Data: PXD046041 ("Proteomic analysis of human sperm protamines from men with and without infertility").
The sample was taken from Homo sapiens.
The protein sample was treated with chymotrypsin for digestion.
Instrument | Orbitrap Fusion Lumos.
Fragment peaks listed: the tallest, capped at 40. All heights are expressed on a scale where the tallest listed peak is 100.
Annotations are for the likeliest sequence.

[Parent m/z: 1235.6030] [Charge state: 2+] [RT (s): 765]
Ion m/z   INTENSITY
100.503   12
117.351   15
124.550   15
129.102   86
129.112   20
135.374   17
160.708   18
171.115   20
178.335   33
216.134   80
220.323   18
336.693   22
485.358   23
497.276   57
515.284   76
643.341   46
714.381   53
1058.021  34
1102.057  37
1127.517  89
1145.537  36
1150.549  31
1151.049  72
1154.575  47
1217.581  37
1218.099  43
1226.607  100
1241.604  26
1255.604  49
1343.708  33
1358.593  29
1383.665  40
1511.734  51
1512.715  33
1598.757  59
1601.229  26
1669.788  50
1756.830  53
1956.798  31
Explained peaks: y11 at 1127.517, y12 +K at 1255.604, y13 +Q at 1383.665, y15 +GA at 1511.734, y16 +S at 1598.757, y17 +A at 1669.788, y18 +S at 1756.830, y23²⁺ at 1150.549, b2 +GL at 171.115, b5 +SKE at 515.284, b6 +Q at 643.341, b7 +A at 714.381, b14 at 1343.708, b22²⁺ at 1058.021, b5-H2O at 497.276, precursor-H2O²⁺ at 1226.607, int. SK at 216.134, y23²⁺ M+1 at 1151.049
Match: GLSKEQASASGAQKGRTQGGSQSSY
ID confidence: 90%
Competing matches: none in contention
Modified residues: none | Chemical formula: C99H164N34O40 | Calculated monoisotopic mass: 2469.1844 Da | Precursor mass error: +2.8 ppm | Backbone bonds with an ion: 11 of 24 | From protein: Semenogelin-2 (SEMG2, Q02383) | Location: 170-194 | Organism: Homo sapiens | Observed mass: 2469.191 Da | Termini: one end was not made by the enzyme | Residues whose order the peaks leave open: G1-L2, S3-E5, G11-A12, G15-Q22, S23-Y25